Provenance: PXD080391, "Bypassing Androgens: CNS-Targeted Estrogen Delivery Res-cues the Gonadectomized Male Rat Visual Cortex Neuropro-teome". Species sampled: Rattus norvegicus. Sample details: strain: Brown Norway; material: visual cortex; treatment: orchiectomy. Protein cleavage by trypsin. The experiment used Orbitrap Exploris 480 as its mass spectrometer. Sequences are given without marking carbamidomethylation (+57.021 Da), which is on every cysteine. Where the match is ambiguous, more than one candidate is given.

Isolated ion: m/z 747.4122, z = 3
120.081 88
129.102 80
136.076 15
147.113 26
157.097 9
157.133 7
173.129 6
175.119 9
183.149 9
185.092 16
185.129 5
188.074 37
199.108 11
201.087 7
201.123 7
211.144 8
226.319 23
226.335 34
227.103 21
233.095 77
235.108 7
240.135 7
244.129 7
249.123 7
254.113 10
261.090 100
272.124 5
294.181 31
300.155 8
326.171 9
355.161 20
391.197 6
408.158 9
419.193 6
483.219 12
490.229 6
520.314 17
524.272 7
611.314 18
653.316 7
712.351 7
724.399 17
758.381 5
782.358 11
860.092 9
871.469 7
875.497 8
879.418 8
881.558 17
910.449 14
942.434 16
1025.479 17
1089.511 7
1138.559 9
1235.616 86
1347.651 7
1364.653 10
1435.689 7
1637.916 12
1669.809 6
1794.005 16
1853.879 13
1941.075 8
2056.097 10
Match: LADFGVLHRNELSGALTGLTR
Estimated confidence: 90%
PTMs: none
Molecular formula: C98H162N30O30
Precursor mass error: +3.3 ppm
Matched intensity: 23%
Interpreted peaks: 120.081 immonium F; 1235.616 b11-NH3; 1794.005 y17; 1637.916 y15; 2056.097 y19; 175.119 y1; 1941.075 y18; 300.155 b3; 875.497 y9; 157.133 a2; 419.193 int(DFGV); 185.129 b2
Likely interfering peptide: MEFPEQQKLPSSFAEPLDKEETEFK (4+, m/z 746.86): 147.113 y1; 261.090 b2; 294.181 y2; 408.158 b3; 524.272 y4; 653.316 y5; 782.358 y6; 910.449 y7; 1025.479 y8; 1138.559 y9; 1364.653 y11; 1435.689 y12; 1669.809 y14; 1853.879 y16